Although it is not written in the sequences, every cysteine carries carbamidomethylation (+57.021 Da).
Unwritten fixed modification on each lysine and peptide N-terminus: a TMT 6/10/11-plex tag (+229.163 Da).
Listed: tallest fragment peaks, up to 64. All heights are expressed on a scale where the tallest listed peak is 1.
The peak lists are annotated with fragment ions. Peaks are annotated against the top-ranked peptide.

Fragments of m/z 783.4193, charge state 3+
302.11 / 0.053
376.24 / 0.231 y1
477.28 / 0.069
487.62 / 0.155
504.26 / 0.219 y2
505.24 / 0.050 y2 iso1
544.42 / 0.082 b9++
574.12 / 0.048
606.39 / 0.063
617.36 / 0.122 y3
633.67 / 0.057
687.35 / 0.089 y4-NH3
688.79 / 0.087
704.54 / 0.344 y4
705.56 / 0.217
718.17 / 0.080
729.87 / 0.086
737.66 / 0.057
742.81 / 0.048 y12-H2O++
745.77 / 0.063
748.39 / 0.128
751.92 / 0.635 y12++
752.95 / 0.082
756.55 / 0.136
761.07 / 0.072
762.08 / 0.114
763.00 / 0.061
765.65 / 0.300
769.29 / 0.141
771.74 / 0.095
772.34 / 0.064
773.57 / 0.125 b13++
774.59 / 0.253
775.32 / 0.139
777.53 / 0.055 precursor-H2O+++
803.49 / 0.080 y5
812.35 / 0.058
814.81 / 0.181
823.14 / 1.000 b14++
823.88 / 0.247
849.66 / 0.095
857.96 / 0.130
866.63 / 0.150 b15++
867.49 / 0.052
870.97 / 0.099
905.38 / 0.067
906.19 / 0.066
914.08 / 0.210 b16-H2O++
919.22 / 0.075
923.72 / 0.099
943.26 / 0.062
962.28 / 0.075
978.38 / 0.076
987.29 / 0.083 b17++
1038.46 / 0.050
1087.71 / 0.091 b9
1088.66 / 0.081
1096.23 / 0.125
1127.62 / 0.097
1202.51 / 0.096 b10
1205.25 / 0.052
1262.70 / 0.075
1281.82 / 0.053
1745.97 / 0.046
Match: ESQANSGALDTNQVSLQK (very strong)
Formula: C92[13C]8H168N26[15N]2O36
Explained intensity: 45%
Cleavages seen: 8 of 17
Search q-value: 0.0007
Protein's organism: Homo sapiens
Precursor neutral mass: 2347.236 Da
Order not shown by the fragments: E1-S6, G7-L9, T11-Q13

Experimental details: In terms of species, the sample is from Homo sapiens. Sample details: fraction: 17. Protein cleavage by trypsin. Measured on Orbitrap Fusion Lumos (CID). Expect fragment mass errors of up to 0.5 m/z.